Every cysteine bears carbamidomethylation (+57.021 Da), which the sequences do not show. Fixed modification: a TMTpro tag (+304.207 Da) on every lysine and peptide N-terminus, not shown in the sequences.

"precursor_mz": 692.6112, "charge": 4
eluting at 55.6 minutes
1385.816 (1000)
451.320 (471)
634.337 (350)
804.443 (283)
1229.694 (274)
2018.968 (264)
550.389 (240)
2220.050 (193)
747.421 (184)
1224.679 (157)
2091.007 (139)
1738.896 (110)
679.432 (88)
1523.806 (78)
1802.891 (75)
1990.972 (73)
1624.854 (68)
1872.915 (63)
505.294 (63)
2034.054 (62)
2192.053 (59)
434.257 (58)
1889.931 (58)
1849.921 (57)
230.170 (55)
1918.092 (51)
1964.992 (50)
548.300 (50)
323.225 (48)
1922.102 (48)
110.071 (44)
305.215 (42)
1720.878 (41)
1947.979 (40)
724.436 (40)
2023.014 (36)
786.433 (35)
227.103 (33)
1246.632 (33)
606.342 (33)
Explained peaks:
y1 +K: 451.32
y2 +V: 550.39
y3 +E: 679.43
y7^2: 548.30
b1 +E: 434.26
b2 +A: 505.29
b3 +E: 634.34
b4 +L: 747.42
b5 +G: 804.44
y13-NH3: 1720.88
y14-NH3: 1849.92
b5-H2O: 786.43
a3: 606.34
intact tag: 305.22
First choice: EAELGPENTAAREESEAEVK - 90%
Modifications: only the fixed ones | Formula: C104[13C]14H193N27[15N]4O44 | Monoisotopic mass: 2766.4169 Da | Precursor mass error: -0.4 ppm | Share of listed intensity explained: 39% | Backbone bonds with an ion: 9 of 19 | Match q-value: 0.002 | Neutral mass: 2766.416 Da

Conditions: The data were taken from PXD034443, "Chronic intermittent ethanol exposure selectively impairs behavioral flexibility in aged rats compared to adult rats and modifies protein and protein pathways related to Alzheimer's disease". The specimen is from Rattus norvegicus. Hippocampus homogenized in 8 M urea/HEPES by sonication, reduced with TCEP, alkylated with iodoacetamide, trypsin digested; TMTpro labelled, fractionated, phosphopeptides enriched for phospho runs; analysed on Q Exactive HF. Conditions of this sample: material: hippocampus; time: young adult (8 weeks old at start); tmt mix: ethanol gavage and water gavage rats; fraction: 3. Protease used: trypsin. Measured on Q Exactive HF.